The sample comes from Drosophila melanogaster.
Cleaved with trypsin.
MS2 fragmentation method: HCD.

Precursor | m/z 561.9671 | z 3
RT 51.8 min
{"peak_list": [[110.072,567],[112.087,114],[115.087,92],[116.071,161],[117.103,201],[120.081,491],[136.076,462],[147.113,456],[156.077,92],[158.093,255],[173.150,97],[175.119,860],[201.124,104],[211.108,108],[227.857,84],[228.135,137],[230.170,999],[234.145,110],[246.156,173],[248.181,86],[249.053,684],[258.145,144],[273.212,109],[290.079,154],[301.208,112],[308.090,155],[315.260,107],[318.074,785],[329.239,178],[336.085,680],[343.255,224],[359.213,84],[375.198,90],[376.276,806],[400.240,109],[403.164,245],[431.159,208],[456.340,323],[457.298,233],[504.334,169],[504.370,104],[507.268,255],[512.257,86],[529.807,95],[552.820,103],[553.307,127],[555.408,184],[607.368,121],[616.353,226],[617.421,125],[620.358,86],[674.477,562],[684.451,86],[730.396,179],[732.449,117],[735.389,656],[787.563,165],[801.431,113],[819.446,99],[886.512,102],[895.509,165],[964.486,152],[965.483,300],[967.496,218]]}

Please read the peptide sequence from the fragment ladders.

Precursor m/z 561.9671, charge 3+, neutral mass 1682.879 Da.

y ladder (C-terminus first), start = water + proton (19.018):
y1 175.119: +156.101 = R
y2 246.156: +71.037 = A
y3 375.198: +129.042 = E
y4 512.257: +137.059 = H
From the final y ion to the full peptide (MH+): 1171.63 = an unresolved gap

The b ions, taken from the N-terminus, build up from a proton (1.007):
b1 343.255: +342.248 = L/I with the terminal +229.16
b2 456.340: +113.085 = L/I
b3 555.408: +99.068 = V
b4 684.451: +129.043 = E
b6 886.512: +202.061 = maybe A + M, or D + S; order not shown

From b 886.512, y 512.257 and the neutral mass: 286.13 = an unresolved gap

Reading, N- to C-terminus: [TMT6plex]-LLVE(202.061 Da)(286.13 Da)HEAR (unresolved stretches are given as masses). Read L as L or I.

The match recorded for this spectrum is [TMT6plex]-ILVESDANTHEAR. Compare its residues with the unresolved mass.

- SD: calculated 202.059, observed 202.061
- ANT: calculated 286.128, observed 286.13
Whole peptide: calculated 1682.879 Da, measured 1682.879.

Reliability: 99%
Interpreted peaks: [(175.119, "y1"), (246.156, "y2"), (375.198, "y3"), (512.257, "y4"), (343.255, "b1"), (456.340, "b2"), (555.408, "b3"), (684.451, "b4"), (886.512, "b6"), (158.093, "y1-NH3"), (315.260, "a1"), (110.072, "imm(H)"), (112.087, "imm(R-NH3)"), (230.170, "intact tag")]